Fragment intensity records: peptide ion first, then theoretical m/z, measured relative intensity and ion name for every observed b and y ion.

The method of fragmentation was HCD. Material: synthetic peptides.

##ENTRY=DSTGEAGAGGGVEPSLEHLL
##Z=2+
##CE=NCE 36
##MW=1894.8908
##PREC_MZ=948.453
> 808.456 : 1.000 [y7]
> 382.245 : 0.620 [y3]
> 1207.632 : 0.384 [y12]
> 1335.690 : 0.228 [y14]
> 511.287 : 0.188 [y4]
> 490.178 : 0.172 [b5]
> 937.499 : 0.154 [y8]
> 1150.610 : 0.139 [y11]
> 618.237 : 0.122 [b7]
> 361.135 : 0.121 [b4]
> 561.215 : 0.106 [b6]
> 1093.589 : 0.103 [y10]
> 624.372 : 0.093 [y5]
> 1406.727 : 0.092 [y15]
> 1278.669 : 0.089 [y13]
> 689.274 : 0.089 [b8]
> 203.066 : 0.080 [b2]
> 711.404 : 0.061 [y6]
> 1036.567 : 0.051 [y9]
> 245.186 : 0.044 [y2]
> 304.114 : 0.040 [b3]
> 746.295 : 0.031 [b9]
> 860.338 : 0.023 [b11]
> 959.406 : 0.016 [b12]
> 703.867 : 0.013 [y15++]
> 768.389 : 0.012 [y16++]
END

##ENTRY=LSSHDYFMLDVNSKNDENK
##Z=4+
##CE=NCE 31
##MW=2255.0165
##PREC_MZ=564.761
> 638.312 : 1.000 [y11++]
> 581.770 : 0.731 [y10++]
> 524.257 : 0.439 [y9++]
> 850.373 : 0.416 [b7]
> 703.833 : 0.363 [y12++]
> 147.113 : 0.314 [y1]
> 261.156 : 0.303 [y2]
> 714.985 : 0.300 [y18+++]
> 703.305 : 0.281 [b6]
> 474.723 : 0.236 [y8++]
> 948.438 : 0.235 [y8]
> 834.395 : 0.218 [y7]
> 981.413 : 0.187 [b8]
> 619.268 : 0.187 [y5]
> 201.123 : 0.178 [b2]
> 747.363 : 0.175 [y6]
> 540.241 : 0.162 [b5]
> 656.963 : 0.123 [y16+++]
> 390.198 : 0.119 [y3]
> 777.367 : 0.114 [y13++]
> 1162.533 : 0.103 [y10]
> 417.701 : 0.089 [y7++]
> 1047.506 : 0.088 [y9]
> 685.974 : 0.088 [y17+++]
> 505.225 : 0.081 [y4]
> 858.898 : 0.045 [y14++]
> 425.214 : 0.040 [b4]
> 425.690 : 0.036 [b7++]
> 425.877 : 0.032 [y11+++]
> 270.624 : 0.028 [b5++]
END

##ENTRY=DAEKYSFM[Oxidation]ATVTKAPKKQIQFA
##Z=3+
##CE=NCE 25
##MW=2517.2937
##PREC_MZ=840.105
> 1038.053 : 1.000 [y18++]
> 956.522 : 0.827 [y17++]
> 959.567 : 0.797 [y8]
> 780.374 : 0.631 [b14++]
> 607.272 : 0.381 [b5]
> 1077.567 : 0.318 [b19++]
> 316.114 : 0.293 [b3]
> 1030.604 : 0.291 [y9]
> 680.808 : 0.281 [b12++]
> 365.182 : 0.255 [y3]
> 444.209 : 0.255 [b4]
> 237.123 : 0.206 [y2]
> 630.377 : 0.194 [y11++]
> 187.071 : 0.190 [b2]
> 1158.699 : 0.176 [y10]
> 515.806 : 0.153 [y9++]
> 734.420 : 0.150 [y6]
END

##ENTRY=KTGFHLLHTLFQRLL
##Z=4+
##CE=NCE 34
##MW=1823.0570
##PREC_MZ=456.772
> 676.414 : 1.000 [y5]
> 529.346 : 0.486 [y4]
> 789.498 : 0.224 [y6]
> 467.767 : 0.134 [b8++]
> 890.546 : 0.120 [y7]
> 401.287 : 0.120 [y3]
> 132.102 : 0.099 [y1]
> 797.467 : 0.085 [b7]
> 518.290 : 0.066 [b9++]
> 571.299 : 0.056 [b5]
> 514.306 : 0.048 [y8++]
> 338.711 : 0.044 [y5++]
> 312.180 : 0.039 [b8+++]
> 695.919 : 0.033 [y11++]
> 769.454 : 0.033 [y12++]
> 684.383 : 0.029 [b6]
> 627.390 : 0.026 [y10++]
> 399.237 : 0.025 [b7++]
> 245.186 : 0.024 [y2]
> 565.995 : 0.023 [y14+++]
> 345.863 : 0.022 [b9+++]
> 1027.605 : 0.020 [y8]
> 1140.689 : 0.018 [y9]
> 434.240 : 0.018 [b4]
> 343.206 : 0.017 [y8+++]
> 648.367 : 0.015 [b11++]
> 342.695 : 0.014 [b6++]
> 570.848 : 0.013 [y9++]
> 230.150 : 0.013 [b2]
> 286.153 : 0.010 [b5++]
END

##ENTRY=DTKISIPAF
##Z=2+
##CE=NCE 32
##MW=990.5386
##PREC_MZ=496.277
> 166.086 : 1.000 [y1]
> 334.176 : 0.872 [y3]
> 658.377 : 0.619 [b6]
> 545.293 : 0.330 [b5]
> 217.082 : 0.321 [b2]
> 458.261 : 0.240 [b4]
> 237.123 : 0.195 [y2]
> 826.467 : 0.115 [b8]
> 345.177 : 0.072 [b3]
END

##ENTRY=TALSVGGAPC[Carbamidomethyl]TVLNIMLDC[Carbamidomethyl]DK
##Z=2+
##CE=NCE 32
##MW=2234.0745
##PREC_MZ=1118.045
> 1578.732 : 1.000 [y13]
> 781.322 : 0.383 [y6]
> 1008.449 : 0.332 [y8]
> 173.092 : 0.296 [b2]
> 882.410 : 0.290 [y16++]
> 1763.812 : 0.245 [y16]
> 1121.533 : 0.243 [y9]
> 650.281 : 0.225 [y5]
> 894.406 : 0.221 [y7]
> 789.870 : 0.220 [y13++]
> 537.197 : 0.210 [y4]
> 931.944 : 0.170 [y17++]
> 422.170 : 0.157 [y3]
> 373.208 : 0.148 [b4]
> 147.113 : 0.137 [y1]
> 1220.601 : 0.117 [y10]
> 472.277 : 0.098 [b5]
> 286.176 : 0.087 [b3]
END

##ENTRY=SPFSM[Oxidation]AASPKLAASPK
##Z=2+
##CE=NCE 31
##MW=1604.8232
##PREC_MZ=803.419
> 969.573 : 1.000 [y10]
> 244.166 : 0.931 [y2]
> 898.536 : 0.815 [y9]
> 1040.610 : 0.794 [y11]
> 811.504 : 0.776 [y8]
> 637.842 : 0.506 [y13++]
> 185.092 : 0.477 [b2]
> 331.198 : 0.406 [y3]
> 759.903 : 0.400 [y15++]
> 711.376 : 0.337 [y14++]
> 332.160 : 0.330 [b3]
> 1274.677 : 0.327 [y13]
> 419.193 : 0.288 [b4]
> 1187.645 : 0.259 [y12]
> 795.334 : 0.235 [b8]
> 1275.640 : 0.216 [b13]
> 708.302 : 0.210 [b7]
> 473.272 : 0.188 [y5]
> 147.113 : 0.172 [y1]
> 566.228 : 0.168 [b5]
> 637.265 : 0.161 [b6]
> 594.326 : 0.155 [y12++]
> 1362.672 : 0.154 [b14]
> 1421.746 : 0.120 [y14]
> 586.356 : 0.114 [y6]
> 1133.566 : 0.106 [b11]
> 402.235 : 0.068 [y4]
> 1204.603 : 0.055 [b12]
> 714.451 : 0.043 [y7]
> 520.809 : 0.037 [y11++]
END

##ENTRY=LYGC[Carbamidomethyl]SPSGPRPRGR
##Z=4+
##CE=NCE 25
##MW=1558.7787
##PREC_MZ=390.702
> 428.551 : 1.000 [y12+++]
> 533.797 : 0.446 [y10++]
> 482.905 : 0.440 [y13+++]
> 490.281 : 0.306 [y9++]
> 642.323 : 0.216 [y12++]
> 409.544 : 0.123 [y11+++]
> 613.812 : 0.089 [y11++]
> 356.200 : 0.054 [y10+++]
> 327.190 : 0.042 [y9+++]
> 277.155 : 0.036 [b2]
> 175.119 : 0.023 [y1]
> 130.085 : 0.022 [y3+++]
> 441.754 : 0.020 [y8++]
> 398.238 : 0.009 [y7++]
> 334.176 : 0.008 [b3]
> 369.728 : 0.006 [y6++]
> 243.151 : 0.004 [y4++]
END

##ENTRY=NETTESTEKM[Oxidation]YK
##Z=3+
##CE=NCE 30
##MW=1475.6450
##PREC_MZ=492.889
> 617.287 : 1.000 [y10++]
> 566.763 : 0.890 [y9++]
> 451.718 : 0.641 [y7++]
> 516.239 : 0.394 [y8++]
> 585.307 : 0.289 [y4]
> 244.093 : 0.288 [b2]
> 902.429 : 0.260 [y7]
> 147.113 : 0.199 [y1]
> 1031.471 : 0.156 [y8]
> 681.808 : 0.154 [y11++]
> 815.397 : 0.129 [y6]
> 310.176 : 0.116 [y2]
> 457.212 : 0.095 [y3]
> 714.349 : 0.089 [y5]
> 408.202 : 0.047 [y6++]
> 293.157 : 0.028 [y4++]
END

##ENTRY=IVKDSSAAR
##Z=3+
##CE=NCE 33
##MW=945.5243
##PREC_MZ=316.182
> 606.284 : 1.000 [y6]
> 175.119 : 0.900 [y1]
> 491.257 : 0.496 [y5]
> 317.193 : 0.168 [y3]
> 367.693 : 0.156 [y7++]
> 246.156 : 0.149 [y2]
> 404.225 : 0.121 [y4]
> 734.379 : 0.116 [y7]
END